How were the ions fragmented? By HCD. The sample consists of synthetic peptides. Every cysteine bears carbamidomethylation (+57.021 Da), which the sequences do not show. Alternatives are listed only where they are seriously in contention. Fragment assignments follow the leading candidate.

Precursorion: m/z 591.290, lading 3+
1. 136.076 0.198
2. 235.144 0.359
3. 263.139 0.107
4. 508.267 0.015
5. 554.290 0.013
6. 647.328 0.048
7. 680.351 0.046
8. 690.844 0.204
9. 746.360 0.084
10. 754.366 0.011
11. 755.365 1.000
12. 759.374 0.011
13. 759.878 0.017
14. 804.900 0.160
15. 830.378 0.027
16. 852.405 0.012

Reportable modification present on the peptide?
Modifications to report: none.

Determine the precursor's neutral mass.
(m/z − 1.00728) × 3 = 1770.848 Da.

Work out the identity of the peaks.
y(3): 508.267
y(5): 680.351
y(7): 852.405
y(9)++: 554.290
y(10)++: 647.328
y(11)++: 690.844
y(12)++: 755.365
y(13)++: 804.900
b(2): 263.139
y(12)-H2O++: 746.360
a(2): 235.144
Y immonium: 136.076

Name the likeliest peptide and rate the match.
{"YVESWRVGDTAFWR": "very high"}